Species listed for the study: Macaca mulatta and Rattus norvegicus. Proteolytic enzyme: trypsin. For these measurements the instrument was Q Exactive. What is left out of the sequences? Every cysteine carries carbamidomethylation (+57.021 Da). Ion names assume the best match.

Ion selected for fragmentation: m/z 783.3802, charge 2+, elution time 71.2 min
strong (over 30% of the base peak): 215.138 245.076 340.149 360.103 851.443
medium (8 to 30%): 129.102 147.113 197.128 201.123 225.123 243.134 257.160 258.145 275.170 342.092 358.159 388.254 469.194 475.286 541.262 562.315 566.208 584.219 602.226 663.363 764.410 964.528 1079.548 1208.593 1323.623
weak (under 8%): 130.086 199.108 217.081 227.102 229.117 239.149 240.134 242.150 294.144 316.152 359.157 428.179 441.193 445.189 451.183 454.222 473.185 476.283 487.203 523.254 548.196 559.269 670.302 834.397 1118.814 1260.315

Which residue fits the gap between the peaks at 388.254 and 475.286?
The distance between the peaks is 87.032, which fits the residue mass of serine (S), 87.032.

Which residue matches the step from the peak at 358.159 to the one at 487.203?
Observed 129.044, residue mass 129.043, matched to glutamate (E).

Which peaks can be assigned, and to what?
129.102 y1-H2O, 130.086 y1-NH3, 147.113 y1, 201.123 internal IS, 215.138 a2, 217.081 internal DE-CO, 225.123 b2-H2O, 229.117 internal LD, 242.150 internal IQ, 243.134 b2, 245.076 internal DE, 257.160 y2-H2O, 258.145 y2-NH3, 275.170 y2, 316.152 internal DIS, 340.149 b3-H2O, 342.092 internal DED-H2O, 358.159 b3, 360.103 internal DED, 388.254 y3, 445.189 internal EDIS, 469.194 b4-H2O, 473.185 internal LDED, 475.286 y4, 487.203 b4, 562.315 y5, 584.219 b5-H2O, 602.226 b5, 663.363 y6, 764.410 y7, 851.443 y8, 964.528 y9, 1079.548 y10, 1208.593 y11, 1323.623 y12

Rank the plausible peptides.
ELDEDISTTSSIQK - 99%

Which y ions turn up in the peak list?
y1, y2, y3, y4, y5, y6, y7, y8, y9, y10, y11 and y12.

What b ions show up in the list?
b2, b3, b4 and b5.

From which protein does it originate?
Ankyrin 2 (ANK2, F7H4E8, Macaca mulatta), residues 2856 to 2869 (other genes whose proteins hold it: 1).

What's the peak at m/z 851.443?
The identity of the m/z 851.443 peak is y8: the last 8 residues (STTSSIQK), charge 1+.